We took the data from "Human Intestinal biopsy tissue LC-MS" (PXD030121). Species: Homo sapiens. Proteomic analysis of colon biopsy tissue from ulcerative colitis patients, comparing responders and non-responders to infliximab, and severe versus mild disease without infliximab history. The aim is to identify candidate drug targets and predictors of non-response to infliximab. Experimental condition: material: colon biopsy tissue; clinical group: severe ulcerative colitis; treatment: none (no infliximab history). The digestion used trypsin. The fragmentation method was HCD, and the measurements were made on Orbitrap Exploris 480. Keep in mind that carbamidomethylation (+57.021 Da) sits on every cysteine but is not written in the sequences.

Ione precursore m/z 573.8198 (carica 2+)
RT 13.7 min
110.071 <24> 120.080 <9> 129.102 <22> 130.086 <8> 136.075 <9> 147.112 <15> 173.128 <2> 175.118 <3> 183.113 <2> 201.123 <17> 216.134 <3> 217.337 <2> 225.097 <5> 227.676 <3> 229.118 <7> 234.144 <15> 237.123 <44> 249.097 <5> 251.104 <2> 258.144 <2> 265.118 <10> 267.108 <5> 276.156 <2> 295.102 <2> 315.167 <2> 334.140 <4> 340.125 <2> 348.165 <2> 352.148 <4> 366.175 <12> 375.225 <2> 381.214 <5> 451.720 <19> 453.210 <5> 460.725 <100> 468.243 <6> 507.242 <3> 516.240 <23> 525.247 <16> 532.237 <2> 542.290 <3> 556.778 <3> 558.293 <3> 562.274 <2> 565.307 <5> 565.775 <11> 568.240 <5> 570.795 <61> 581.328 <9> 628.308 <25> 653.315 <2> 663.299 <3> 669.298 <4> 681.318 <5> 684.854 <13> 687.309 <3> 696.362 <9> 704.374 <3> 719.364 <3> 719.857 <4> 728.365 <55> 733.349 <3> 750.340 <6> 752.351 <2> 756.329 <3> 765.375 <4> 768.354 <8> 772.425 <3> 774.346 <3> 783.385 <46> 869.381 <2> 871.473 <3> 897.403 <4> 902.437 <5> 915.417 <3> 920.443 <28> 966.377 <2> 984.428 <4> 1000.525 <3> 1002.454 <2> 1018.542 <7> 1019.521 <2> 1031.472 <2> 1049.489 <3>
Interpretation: KSQVTLDVEK (good)
Chemical formula: C49H87N13O18 | Monoisotopic mass: 1145.6292 Da | Precursor mass error: -3.6 ppm | Intensity explained: 10% | Bonds covered: 6 of 9 | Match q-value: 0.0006 | Protein: GRIP and coiled-coil domain-containing protein 1 (GCC1, Q96CN9) | Position in protein: 449-458 | Neutral mass: 1145.625 Da
Interpreted peaks: {"129.10": "y1-H2O", "130.09": "y1-NH3", "147.11": "y1", "216.13": "b2", "258.14": "y2-H2O", "276.16": "y2", "375.23": "y3", "565.31": "precursor-NH3^2", "704.37": "y6", "772.43": "b7", "871.47": "b8", "1000.53": "b9", "1018.54": "y9"}